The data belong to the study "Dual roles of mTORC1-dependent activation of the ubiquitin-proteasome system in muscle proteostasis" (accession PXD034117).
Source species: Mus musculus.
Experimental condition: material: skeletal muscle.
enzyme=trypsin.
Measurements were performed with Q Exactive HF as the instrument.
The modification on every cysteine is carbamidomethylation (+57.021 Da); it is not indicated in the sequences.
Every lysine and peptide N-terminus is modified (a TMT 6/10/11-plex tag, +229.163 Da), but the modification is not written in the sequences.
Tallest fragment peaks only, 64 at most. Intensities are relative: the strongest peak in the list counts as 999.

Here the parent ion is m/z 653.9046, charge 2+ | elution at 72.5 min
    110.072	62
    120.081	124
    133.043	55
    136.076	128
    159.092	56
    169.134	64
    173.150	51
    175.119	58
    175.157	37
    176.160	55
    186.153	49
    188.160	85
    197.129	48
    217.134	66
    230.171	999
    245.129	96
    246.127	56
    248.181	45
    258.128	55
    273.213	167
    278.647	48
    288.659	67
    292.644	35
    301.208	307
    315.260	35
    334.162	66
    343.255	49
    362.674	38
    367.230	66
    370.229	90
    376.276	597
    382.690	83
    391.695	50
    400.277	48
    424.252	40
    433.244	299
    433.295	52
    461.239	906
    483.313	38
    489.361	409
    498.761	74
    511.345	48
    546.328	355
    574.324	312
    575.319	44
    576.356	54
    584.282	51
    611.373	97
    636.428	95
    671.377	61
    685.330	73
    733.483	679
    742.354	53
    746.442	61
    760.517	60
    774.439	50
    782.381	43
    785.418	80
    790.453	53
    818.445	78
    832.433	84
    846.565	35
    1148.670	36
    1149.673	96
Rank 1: ACIPFLK
Match probability: 99%
Chemical formula: C56[13C]8H105N11[15N]2O13S
Theoretical neutral mass: 1305.7885 Da
Precursor mass error: +4.7 ppm
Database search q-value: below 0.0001
Measured neutral mass: 1305.795 Da
Residues the ladder does not order: none
Peak identities:
    110.072	62 [n/a]
    120.081	124 [imm F]
    133.043	55 [imm C(cam)]
    136.076	128 [n/a]
    159.092	56 [n/a]
    169.134	64 [n/a]
    173.150	51 [n/a]
    175.119	58 [n/a]
    175.157	37 [n/a]
    176.160	55 [n/a]
    186.153	49 [n/a]
    188.160	85 [n/a]
    197.129	48 [n/a]
    217.134	66 [internal PF-28]
    230.171	999 [tag ion]
    245.129	96 [internal PF]
    246.127	56 [n/a]
    248.181	45 [n/a]
    258.128	55 [n/a]
    273.213	167 [a1]
    278.647	48 [n/a]
    288.659	67 [n/a]
    292.644	35 [n/a]
    301.208	307 [b1]
    315.260	35 [n/a]
    334.162	66 [n/a]
    343.255	49 [n/a]
    362.674	38 [n/a]
    367.230	66 [n/a]
    370.229	90 [n/a]
    376.276	597 [y1]
    382.690	83 [n/a]
    391.695	50 [n/a]
    400.277	48 [n/a]
    424.252	40 [n/a]
    433.244	299 [a2]
    433.295	52 [n/a]
    461.239	906 [b2]
    483.313	38 [n/a]
    489.361	409 [y2]
    498.761	74 [n/a]
    511.345	48 [n/a]
    546.328	355 [a3]
    574.324	312 [b3]
    575.319	44 [n/a]
    576.356	54 [n/a]
    584.282	51 [n/a]
    611.373	97 [n/a]
    636.428	95 [y3]
    671.377	61 [b4]
    685.330	73 [n/a]
    733.483	679 [y4]
    742.354	53 [n/a]
    746.442	61 [n/a]
    760.517	60 [n/a]
    774.439	50 [n/a]
    782.381	43 [n/a]
    785.418	80 [n/a]
    790.453	53 [a5]
    818.445	78 [b5]
    832.433	84 [n/a]
    846.565	35 [y5]
    1148.670	36 [n/a]
    1149.673	96 [n/a]